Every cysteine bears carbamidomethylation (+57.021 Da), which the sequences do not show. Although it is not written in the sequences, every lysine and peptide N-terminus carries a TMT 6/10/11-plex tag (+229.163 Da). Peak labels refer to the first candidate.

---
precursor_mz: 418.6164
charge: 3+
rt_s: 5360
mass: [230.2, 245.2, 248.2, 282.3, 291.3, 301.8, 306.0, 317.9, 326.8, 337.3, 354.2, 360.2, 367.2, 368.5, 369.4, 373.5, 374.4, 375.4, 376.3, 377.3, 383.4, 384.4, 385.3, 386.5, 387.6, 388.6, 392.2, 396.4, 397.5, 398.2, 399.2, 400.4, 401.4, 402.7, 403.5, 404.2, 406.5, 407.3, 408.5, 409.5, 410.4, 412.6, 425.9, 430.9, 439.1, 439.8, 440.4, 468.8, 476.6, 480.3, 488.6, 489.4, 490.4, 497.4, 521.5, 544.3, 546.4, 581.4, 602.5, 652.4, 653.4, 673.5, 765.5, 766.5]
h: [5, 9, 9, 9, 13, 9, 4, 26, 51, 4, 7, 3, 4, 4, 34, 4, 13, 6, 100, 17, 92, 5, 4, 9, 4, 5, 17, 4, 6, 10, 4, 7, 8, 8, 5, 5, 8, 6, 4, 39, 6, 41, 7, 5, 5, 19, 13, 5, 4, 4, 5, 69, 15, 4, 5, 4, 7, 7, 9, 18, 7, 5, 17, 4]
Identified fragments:
376.3,y1+ +K
489.4,y2+ +I
245.2,y2++
602.5,y3+ +L
301.8,y3++
673.5,y4+ +A
337.3,y4++
367.2,b1+ +H
480.3,b2+ +L
581.4,b3+ +T
291.3,b3++
652.4,b4+ +A
326.8,b4++
765.5,b5+ +L
383.4,b5++
439.8,b6++ +I
317.9,b4-H2O++
374.4,b5-H2O++
412.6,precursor-H2O+++
377.3,y1+ 13C
490.4,y2+ 13C
653.4,b4+ 13C
766.5,b5+ 13C
Match: HLTALIK
Reliability: near certain, 99%
Chemical formula: C53[13C]8H106N12[15N]2O13; Calculated mass: 1252.8273 Da; Precursor error: +0.1 ppm; Share of listed intensity explained: 64%; From protein: ATP-binding cassette sub-family C member 4 (ABCC4, O15439); Position in protein: 1060-1066; Organism: Homo sapiens; Precursor neutral mass: 1252.827 Da; Stretches of unproven order: none

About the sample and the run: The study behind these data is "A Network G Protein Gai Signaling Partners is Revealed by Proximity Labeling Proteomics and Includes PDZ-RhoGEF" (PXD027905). The sample was taken from Homo sapiens. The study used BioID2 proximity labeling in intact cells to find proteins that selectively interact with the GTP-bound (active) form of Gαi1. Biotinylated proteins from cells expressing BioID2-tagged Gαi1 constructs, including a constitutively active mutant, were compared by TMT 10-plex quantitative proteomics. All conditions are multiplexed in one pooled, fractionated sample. Proteins were proteolysed with trypsin. Instrument: Orbitrap Fusion (fragmentation by CID). Fragment tolerance: 0.5 m/z.